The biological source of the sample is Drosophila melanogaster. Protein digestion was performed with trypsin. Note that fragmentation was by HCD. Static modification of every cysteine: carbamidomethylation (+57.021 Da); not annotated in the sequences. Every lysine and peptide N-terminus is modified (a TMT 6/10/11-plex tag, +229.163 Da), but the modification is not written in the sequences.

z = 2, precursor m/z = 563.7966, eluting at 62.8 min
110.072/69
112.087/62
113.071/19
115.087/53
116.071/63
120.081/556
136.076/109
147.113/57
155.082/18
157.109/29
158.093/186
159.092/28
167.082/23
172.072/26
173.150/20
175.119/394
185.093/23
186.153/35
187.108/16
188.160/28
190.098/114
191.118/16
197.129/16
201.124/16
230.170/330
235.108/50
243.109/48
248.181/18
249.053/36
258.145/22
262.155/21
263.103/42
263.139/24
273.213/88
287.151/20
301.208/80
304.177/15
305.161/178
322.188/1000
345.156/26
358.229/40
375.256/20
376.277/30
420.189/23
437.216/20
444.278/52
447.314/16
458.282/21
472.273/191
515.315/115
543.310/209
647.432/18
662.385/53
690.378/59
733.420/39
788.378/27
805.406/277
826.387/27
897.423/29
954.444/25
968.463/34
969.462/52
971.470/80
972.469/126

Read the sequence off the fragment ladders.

Converting the precursor at m/z 563.7966 (2+) to neutral mass gives 1125.579 Da.

Start at 19.018 (water plus a proton) and follow the y series from the C-terminus:
y1 175.119: +156.101 = R
y2 322.188: +147.069 = F
y3 437.216: +115.028 = D
y? 826.387: +389.171 = a gap of unknown composition
From the last y ion to the whole peptide (MH+): 300.20 = A with the terminal +229.16

b ladder (N-terminus first), start = proton (1.007):
b1 301.208: +300.201 = A with the terminal +229.16
b2 358.229: +57.021 = G
b3 472.273: +114.044 = N
b4 543.310: +71.037 = A
b5 690.378: +147.068 = F
b6 805.406: +115.028 = D
MH+ less water exceeds the last b ion by 303.17, corresponding to a gap that could be F + R

The match is the peptide AGNAFDFR. Its calculated mass is 1125.577 Da.

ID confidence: 0.99
Assignments: 175.119 = y1; 322.188 = y2; 437.216 = y3; 826.387 = y7; 301.208 = b1; 358.229 = b2; 472.273 = b3; 543.310 = b4; 690.378 = b5; 805.406 = b6; 157.109 = y1-H2O; 158.093 = y1-NH3; 304.177 = y2-H2O; 305.161 = y2-NH3; 420.189 = y3-NH3; 788.378 = b6-NH3; 273.213 = a1; 444.278 = a3; 515.315 = a4; 662.385 = a5; 172.072 = internal-GN; 235.108 = internal-FD-CO; 243.109 = internal-GNA; 263.103 = internal-FD; 112.087 = immonium R-NH3; 120.081 = immonium F; 230.170 = whole tag